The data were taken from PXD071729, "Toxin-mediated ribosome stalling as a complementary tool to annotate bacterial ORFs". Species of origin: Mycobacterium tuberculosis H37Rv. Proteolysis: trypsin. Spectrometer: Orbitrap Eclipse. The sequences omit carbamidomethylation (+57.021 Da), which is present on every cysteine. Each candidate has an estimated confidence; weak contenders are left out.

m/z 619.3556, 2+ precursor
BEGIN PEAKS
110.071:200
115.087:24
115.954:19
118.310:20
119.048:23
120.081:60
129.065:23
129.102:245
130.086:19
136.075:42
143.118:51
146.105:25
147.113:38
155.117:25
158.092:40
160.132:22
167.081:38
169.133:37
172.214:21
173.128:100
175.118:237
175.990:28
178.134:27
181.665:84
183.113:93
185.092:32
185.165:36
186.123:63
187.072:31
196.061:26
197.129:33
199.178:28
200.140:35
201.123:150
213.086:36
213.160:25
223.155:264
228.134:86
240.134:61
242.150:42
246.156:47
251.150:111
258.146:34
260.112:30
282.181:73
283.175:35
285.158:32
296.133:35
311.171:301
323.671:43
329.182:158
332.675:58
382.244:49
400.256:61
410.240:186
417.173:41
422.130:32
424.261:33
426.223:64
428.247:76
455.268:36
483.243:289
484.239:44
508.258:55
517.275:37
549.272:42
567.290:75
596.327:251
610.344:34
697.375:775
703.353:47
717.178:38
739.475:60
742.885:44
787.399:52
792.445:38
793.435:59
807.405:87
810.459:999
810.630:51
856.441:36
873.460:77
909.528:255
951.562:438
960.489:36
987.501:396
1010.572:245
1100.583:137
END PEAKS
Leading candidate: AGVTVITLGNHR
Conf.: very strong
Chemical formula: C53H92N18O16 | Monoisotopic mass: 1236.6939 Da | Share of listed intensity explained: 57% | Cleavages seen: 9 of 11 | Precursor neutral mass: 1236.697 Da | Order not fixed by the main ion series: A1-G2, N10-H11
Marked peaks:
175.118: y1
426.223: y3
483.243: y4
596.327: y5
697.375: y6
810.459: y7
909.528: y8
455.268: y8^2+
1010.572: y9
129.065: b2
228.134: b3
329.182: b4
428.247: b5
158.092: y1-17
792.445: y7-18
793.435: y7-17
311.171: b4-18
410.240: b5-18
200.140: a3
400.256: a5
610.344: prec-18^2+
173.128: int(VT-28)
183.113: int(VT-18)
185.165: int(VI-28)
201.123: int(VT)
213.160: int(VI)
240.134: int(GVT-18)
258.146: int(GVT)
285.158: int(LGN)
110.071: imm H
Probably mixed in: HINAVWGVGER, 2+, precursor 619.33. Ions: b2 251.150, y5 517.275, y6 703.353, y8 873.460, y9 987.501, y10 1100.583